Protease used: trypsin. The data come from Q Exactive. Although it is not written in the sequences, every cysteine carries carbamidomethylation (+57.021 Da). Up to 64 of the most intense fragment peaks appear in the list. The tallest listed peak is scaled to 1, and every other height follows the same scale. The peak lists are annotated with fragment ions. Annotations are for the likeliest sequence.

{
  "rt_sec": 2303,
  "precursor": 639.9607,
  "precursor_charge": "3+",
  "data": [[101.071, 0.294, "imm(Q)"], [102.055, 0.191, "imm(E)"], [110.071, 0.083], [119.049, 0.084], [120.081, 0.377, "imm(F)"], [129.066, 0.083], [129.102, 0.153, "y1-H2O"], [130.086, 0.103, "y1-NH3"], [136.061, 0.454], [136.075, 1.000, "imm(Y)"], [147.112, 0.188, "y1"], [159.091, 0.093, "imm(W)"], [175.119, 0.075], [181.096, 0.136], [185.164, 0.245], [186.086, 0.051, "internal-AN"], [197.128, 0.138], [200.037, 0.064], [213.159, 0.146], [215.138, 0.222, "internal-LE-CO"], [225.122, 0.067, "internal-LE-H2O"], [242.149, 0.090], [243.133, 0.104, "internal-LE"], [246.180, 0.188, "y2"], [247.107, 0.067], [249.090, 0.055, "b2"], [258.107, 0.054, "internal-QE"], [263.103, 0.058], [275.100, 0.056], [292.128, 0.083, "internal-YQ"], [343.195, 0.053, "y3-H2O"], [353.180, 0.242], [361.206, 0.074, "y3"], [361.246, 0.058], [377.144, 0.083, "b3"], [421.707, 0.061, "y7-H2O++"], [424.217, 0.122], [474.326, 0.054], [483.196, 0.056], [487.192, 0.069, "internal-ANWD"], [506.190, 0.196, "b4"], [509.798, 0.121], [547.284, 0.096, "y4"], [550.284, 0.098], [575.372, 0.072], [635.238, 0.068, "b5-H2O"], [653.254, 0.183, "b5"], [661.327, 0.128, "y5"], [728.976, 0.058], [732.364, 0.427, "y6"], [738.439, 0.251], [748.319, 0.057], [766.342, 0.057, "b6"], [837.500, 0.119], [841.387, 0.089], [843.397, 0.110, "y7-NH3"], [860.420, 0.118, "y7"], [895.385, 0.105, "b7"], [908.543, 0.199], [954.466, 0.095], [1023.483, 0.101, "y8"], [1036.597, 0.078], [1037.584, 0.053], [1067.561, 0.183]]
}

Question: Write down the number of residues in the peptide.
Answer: Peptide length = 15 residues.

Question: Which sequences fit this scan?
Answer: M[Oxidation]TQEFLEYQANWDVK 99%

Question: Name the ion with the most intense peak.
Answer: It is imm(Y) at m/z 136.075: the immonium ion of tyrosine.